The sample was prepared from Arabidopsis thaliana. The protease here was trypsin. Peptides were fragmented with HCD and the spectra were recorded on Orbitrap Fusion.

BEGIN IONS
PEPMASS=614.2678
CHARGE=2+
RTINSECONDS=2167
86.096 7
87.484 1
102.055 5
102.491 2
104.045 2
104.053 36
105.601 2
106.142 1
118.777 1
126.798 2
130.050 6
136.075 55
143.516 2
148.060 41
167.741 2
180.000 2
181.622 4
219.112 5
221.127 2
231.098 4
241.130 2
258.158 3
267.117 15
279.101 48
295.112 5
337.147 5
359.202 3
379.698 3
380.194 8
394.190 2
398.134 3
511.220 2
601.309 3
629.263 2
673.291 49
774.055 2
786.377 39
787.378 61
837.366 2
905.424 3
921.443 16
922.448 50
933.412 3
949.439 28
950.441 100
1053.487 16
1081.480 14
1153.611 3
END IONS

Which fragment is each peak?
86.096 → immonium L/I
102.055 → immonium E
104.053 → immonium M
130.050 → y1-H2O+
136.075 → immonium Y
148.060 → y1+
241.130 → b2-NH3+
258.158 → b2+
267.117 → int(YM-CO)
279.101 → y2+
295.112 → int(YM)
337.147 → b6++
359.202 → a3+
673.291 → b6+
786.377 → b7+
921.443 → a8+
949.439 → b8+

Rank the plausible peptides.
TREGNDLYME (confident, 99%)

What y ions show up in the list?
y1 and y2.